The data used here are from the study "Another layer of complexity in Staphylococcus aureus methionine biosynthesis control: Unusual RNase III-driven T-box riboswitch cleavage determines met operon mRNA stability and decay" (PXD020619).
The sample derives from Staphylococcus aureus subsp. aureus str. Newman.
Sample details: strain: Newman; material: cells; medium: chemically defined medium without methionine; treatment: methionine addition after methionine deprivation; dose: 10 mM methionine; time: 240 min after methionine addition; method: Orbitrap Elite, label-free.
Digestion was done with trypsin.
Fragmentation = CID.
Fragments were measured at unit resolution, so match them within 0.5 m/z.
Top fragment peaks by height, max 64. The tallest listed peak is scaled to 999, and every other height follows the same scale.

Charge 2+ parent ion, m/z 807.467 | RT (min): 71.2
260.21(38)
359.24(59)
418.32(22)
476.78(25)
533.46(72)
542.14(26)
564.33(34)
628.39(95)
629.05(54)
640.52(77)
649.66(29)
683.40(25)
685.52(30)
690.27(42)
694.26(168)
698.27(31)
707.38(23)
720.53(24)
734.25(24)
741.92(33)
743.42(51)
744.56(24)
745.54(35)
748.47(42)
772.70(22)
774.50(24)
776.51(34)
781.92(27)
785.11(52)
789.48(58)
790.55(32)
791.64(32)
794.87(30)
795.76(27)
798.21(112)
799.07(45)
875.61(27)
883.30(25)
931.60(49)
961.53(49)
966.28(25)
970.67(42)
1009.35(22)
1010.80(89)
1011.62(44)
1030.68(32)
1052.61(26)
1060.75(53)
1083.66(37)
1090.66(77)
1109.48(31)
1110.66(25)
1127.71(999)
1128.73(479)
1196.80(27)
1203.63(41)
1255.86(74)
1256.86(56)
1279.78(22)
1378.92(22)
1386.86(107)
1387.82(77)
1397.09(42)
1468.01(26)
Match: [Carbamidomethyl]-AVMKPVEGTILTVAK - very likely
Molecular formula: C72H128N18O21S
Calculated monoisotopic mass: 1612.9222 Da
Matched intensity: 60%
Cleavages seen: 9 of 14
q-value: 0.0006
From protein: Uncharacterized protein SAV1226 (SAV1226, Q99UP2)
Protein positions: 123-137
Protein's organism: Staphylococcus aureus
Observed mass: 1612.919 Da
Fragment ions:
- b3, 359.24
- y4, 418.32
- y12++, 628.39
- b6, 683.40
- y13++, 694.26
- y7, 745.54
- precursor-H2O++, 798.21
- y9, 931.60
- b9, 970.67
- y10, 1030.68
- b10, 1083.66
- y11, 1127.71
- y11 iso1, 1128.73
- b11, 1196.80
- y12, 1255.86
- y12 iso1, 1256.86
- b12-H2O, 1279.78
- b13-H2O, 1378.92
- y13, 1386.86
- y13 iso1, 1387.82